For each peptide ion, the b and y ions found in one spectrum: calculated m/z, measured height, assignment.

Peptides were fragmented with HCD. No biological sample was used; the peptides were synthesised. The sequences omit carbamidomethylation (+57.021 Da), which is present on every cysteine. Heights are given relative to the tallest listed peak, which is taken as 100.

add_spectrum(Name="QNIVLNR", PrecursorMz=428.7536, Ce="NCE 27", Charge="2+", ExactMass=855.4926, ms2=[(175.119, 13, "y1+"), (243.109, 15, "b2+"), (251.161, 2, "y4++"), (289.162, 23, "y2+"), (356.193, 7, "b3+"), (402.246, 100, "y3+"), (501.314, 86, "y4+"), (614.398, 46, "y5+"), (728.441, 14, "y6+")])

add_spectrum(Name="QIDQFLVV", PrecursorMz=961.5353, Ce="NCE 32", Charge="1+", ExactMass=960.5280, ms2=[(242.150, 40, "b2+"), (357.177, 100, "b3+"), (485.235, 43, "b4+"), (632.304, 62, "b5+"), (745.388, 26, "b6+"), (844.456, 15, "b7+")])

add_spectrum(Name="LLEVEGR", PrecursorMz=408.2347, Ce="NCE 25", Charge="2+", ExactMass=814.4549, ms2=[(227.175, 24, "b2+"), (232.140, 8, "y2+"), (351.693, 4, "y6++"), (356.218, 4, "b3+"), (361.183, 8, "y3+"), (460.251, 33, "y4+"), (589.294, 100, "y5+"), (702.378, 24, "y6+")])

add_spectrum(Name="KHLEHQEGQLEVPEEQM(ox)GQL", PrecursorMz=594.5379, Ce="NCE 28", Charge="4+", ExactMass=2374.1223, ms2=[(132.102, 13, "y1+"), (260.160, 2, "y2+"), (266.161, 1, "b2+"), (317.182, 1, "y3+"), (443.890, 3, "b11+++"), (464.217, 1, "y4+"), (508.288, 1, "b4+"), (544.268, 33, "b9++"), (600.810, 36, "b10++"), (645.347, 2, "b5+"), (665.331, 100, "b11++"), (686.990, 1, "b17+++"), (714.865, 45, "b12++"), (773.405, 1, "b6+"), (827.913, 3, "b14++"), (892.434, 1, "b15++"), (902.448, 2, "b7+"), (947.414, 14, "y8+"), (956.463, 1, "b16++")])

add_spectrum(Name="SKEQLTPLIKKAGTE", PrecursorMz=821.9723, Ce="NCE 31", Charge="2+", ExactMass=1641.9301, ms2=[(148.060, 3, "y1+"), (216.134, 24, "b2+"), (249.108, 3, "y2+"), (345.177, 18, "b3+"), (377.167, 4, "y4+"), (430.266, 2, "y8++"), (473.235, 12, "b4+"), (478.792, 3, "y9++"), (505.262, 33, "y5+"), (586.320, 20, "b5+"), (633.357, 33, "y6+"), (633.893, 7, "b11++"), (649.888, 7, "y12++"), (687.367, 30, "b6+"), (697.922, 6, "b13++"), (714.409, 19, "y13++"), (746.441, 8, "y7+"), (748.446, 18, "b14++"), (778.456, 6, "y14++"), (859.525, 4, "y8+"), (897.504, 5, "b8+"), (956.578, 100, "y9+"), (1010.588, 11, "b9+"), (1057.625, 46, "y10+"), (1138.683, 6, "b10+"), (1170.709, 15, "y11+"), (1266.778, 6, "b11+"), (1298.768, 10, "y12+"), (1427.810, 7, "y13+")])

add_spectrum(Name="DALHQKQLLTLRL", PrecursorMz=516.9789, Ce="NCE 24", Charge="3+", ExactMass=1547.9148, ms2=[(401.287, 14, "y3+"), (411.217, 29, "b7++"), (467.759, 71, "b8++"), (502.335, 100, "y4+"), (524.301, 57, "b9++"), (556.861, 14, "y9++"), (615.419, 71, "y5+"), (625.391, 57, "y10++"), (681.933, 14, "y11++"), (693.368, 29, "b6+"), (728.503, 43, "y6+")])

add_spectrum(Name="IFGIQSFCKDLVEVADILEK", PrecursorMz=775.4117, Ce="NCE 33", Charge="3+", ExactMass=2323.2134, ms2=[(147.113, 30, "y1+"), (261.160, 65, "b2+"), (276.155, 47, "y2+"), (318.181, 100, "b3+"), (389.239, 60, "y3+"), (502.324, 43, "y4+"), (598.792, 18, "b10++"), (617.350, 25, "y5+"), (688.388, 59, "y6+"), (787.456, 59, "y7+"), (839.940, 7, "y14++"), (883.456, 8, "y15++"), (916.499, 88, "y8+"), (947.485, 19, "y16++"), (1015.567, 39, "y9+"), (1032.538, 38, "y18++"), (1106.072, 14, "y19++"), (1128.651, 5, "y10+"), (1196.577, 25, "b10+"), (1243.678, 21, "y11+"), (1309.661, 15, "b11+"), (1371.773, 7, "y12+")])

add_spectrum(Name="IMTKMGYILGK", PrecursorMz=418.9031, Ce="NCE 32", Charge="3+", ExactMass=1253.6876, ms2=[(147.113, 28, "y1+"), (204.134, 88, "y2+"), (245.132, 8, "b2+"), (317.218, 75, "y3+"), (430.302, 20, "y4+"), (455.265, 32, "y8++"), (505.789, 19, "y9++"), (571.309, 20, "y10++"), (650.387, 56, "y6+"), (662.336, 2, "b6+"), (781.428, 100, "y7+"), (825.400, 10, "b7+"), (909.523, 26, "y8+"), (938.484, 3, "b8+"), (1010.570, 11, "y9+")])

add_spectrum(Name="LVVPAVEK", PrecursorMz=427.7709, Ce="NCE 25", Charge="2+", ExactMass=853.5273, ms2=[(147.113, 1, "y1+"), (213.160, 71, "b2+"), (272.160, 8, "y5++"), (276.155, 4, "y2+"), (312.228, 7, "b3+"), (321.695, 10, "y6++"), (375.224, 4, "y3+"), (446.261, 3, "y4+"), (543.314, 81, "y5+"), (642.382, 100, "y6+"), (741.451, 15, "y7+")])

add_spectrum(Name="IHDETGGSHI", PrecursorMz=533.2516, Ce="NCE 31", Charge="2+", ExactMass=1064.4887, ms2=[(132.102, 2, "y1+"), (251.150, 41, "b2+"), (269.161, 20, "y2+"), (356.193, 3, "y3+"), (366.177, 8, "b3+"), (413.214, 2, "y4+"), (467.704, 15, "b9++"), (470.236, 8, "y5+"), (476.710, 100, "y9++"), (495.220, 3, "b4+"), (571.283, 8, "y6+"), (700.326, 11, "y7+"), (710.310, 3, "b7+"), (797.342, 13, "b8+"), (815.353, 61, "y8+"), (934.401, 2, "b9+"), (952.412, 4, "y9+")])

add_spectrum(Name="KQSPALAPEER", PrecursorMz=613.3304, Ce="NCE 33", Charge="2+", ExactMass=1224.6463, ms2=[(175.119, 17, "y1+"), (257.161, 20, "b2+"), (304.162, 9, "y2+"), (344.193, 22, "b3+"), (441.738, 12, "y8++"), (485.254, 4, "y9++"), (512.283, 2, "b5+"), (530.257, 33, "y4+"), (549.283, 1, "y10++"), (601.294, 29, "y5+"), (625.367, 3, "b6+"), (696.404, 6, "b7+"), (714.378, 15, "y6+"), (785.415, 12, "y7+"), (882.468, 95, "y8+"), (922.499, 2, "b9+"), (969.500, 100, "y9+"), (1051.542, 1, "b10+"), (1097.559, 24, "y10+")])

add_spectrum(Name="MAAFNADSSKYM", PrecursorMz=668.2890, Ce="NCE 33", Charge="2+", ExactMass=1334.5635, ms2=[(150.058, 13, "y1+"), (203.085, 100, "b2+"), (274.122, 95, "b3+"), (313.122, 24, "y2+"), (421.190, 4, "b4+"), (441.217, 19, "y3+"), (458.197, 1, "y8++"), (528.249, 9, "y4+"), (535.233, 4, "b5+"), (567.250, 1, "y10++"), (606.270, 4, "b6+"), (615.281, 15, "y5+"), (721.297, 2, "b7+"), (730.308, 16, "y6+"), (801.345, 15, "y7+"), (915.388, 23, "y8+"), (1023.456, 1, "b10+"), (1062.456, 13, "y9+"), (1133.493, 13, "y10+"), (1186.520, 2, "b11+"), (1204.530, 8, "y11+")])